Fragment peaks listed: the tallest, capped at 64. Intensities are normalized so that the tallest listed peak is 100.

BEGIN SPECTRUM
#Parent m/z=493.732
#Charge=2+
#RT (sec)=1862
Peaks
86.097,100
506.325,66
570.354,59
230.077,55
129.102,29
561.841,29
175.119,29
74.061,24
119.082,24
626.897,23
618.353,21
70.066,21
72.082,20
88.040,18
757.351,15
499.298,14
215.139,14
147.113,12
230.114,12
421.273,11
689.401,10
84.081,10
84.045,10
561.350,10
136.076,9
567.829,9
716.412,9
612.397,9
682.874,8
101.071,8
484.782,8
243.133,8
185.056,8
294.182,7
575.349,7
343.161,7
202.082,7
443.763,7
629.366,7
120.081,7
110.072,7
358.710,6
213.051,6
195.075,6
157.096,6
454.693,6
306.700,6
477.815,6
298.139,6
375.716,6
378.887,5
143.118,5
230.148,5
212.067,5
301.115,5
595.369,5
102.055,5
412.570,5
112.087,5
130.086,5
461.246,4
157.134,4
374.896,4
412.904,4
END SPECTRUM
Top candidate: TQANDYFK
Confidence: 90%
Other possibilities: none found
Modified residues: none
Formula: C44H63N11O15
Share of listed intensity explained: 19%
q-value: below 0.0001
Protein: Serine/threonine-protein phosphatase 5 (PPP5C, P53041)
Taxon: Homo sapiens
Measured neutral mass: 985.449 Da
Order not fixed by the main ion series: T1-Q2, A3-Y6
Annotation:
y1 147.113
y2 294.182
y6 757.351
b2 230.114
y1-H2O 129.102
y1-NH3 130.086
a1 74.061
immonium Q-NH3 84.045
immonium K-NH3 84.081
immonium D 88.040
immonium Q 101.071
immonium F 120.081
immonium Y 136.076

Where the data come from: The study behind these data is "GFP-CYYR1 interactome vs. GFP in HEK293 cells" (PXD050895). The sample derives from Homo sapiens. Recorded for this sample: strain: HEK293; material: cell lysate; extract: GFP-Trap affinity pull-down. The proteins underwent trypsin digestion. MS instrument: Q Exactive HF-X | fragmentation: HCD.